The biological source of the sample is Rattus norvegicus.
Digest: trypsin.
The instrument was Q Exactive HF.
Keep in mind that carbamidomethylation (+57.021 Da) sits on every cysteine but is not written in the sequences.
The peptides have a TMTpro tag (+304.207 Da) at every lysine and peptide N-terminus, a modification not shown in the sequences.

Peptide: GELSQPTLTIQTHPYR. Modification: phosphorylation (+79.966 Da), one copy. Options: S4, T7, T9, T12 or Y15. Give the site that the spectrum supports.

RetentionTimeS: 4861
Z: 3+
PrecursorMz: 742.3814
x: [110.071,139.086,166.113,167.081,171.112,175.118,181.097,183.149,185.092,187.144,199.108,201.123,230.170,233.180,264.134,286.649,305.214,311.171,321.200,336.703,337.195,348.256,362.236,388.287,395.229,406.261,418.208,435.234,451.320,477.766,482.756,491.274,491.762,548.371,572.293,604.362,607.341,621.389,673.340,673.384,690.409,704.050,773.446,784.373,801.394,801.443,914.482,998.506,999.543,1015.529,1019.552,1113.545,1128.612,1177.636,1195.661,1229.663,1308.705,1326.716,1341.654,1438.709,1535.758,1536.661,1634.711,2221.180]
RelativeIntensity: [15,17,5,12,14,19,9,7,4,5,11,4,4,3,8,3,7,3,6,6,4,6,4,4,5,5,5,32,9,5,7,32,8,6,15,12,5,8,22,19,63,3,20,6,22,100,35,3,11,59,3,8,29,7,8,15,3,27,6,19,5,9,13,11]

What is seen for y10+ at 1229.663 and y11+ at 1326.716 fits S4 and does not fit T7. S4, not T9, is consistent with y8+ at 1015.529, y9+ at 1128.612 and y11+ at 1326.716. Evidence: y7+ at 914.482, y8+ at 1015.529 and y9+ at 1128.612. Fits S4. Does not fit T12. Result: site S4, GELS(ph)QPTLTIQTHPYR.

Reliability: confident, 99%
Annotated peaks:
y1+	175.118
y3+	435.234
y4+	572.293
y4++	286.649
y5+	673.340
y6+	801.394
y7+	914.482
y8+	1015.529
y9+	1128.612
y10+	1229.663
y11+	1326.716
b1+	362.236
b2+	491.274
b3+	604.362
y3-NH3+	418.208
y6-NH3+	784.373
y8-NH3+	998.506
y11-H2O+	1308.705
b4-H3PO4+	673.384
b5-H3PO4+	801.443
b7-H3PO4+	999.543
b11-NH3+	1535.758
PT-CO internal	171.112
PT-H2O internal	181.097
PT internal	199.108
Imm-H	110.071
intact tag	305.214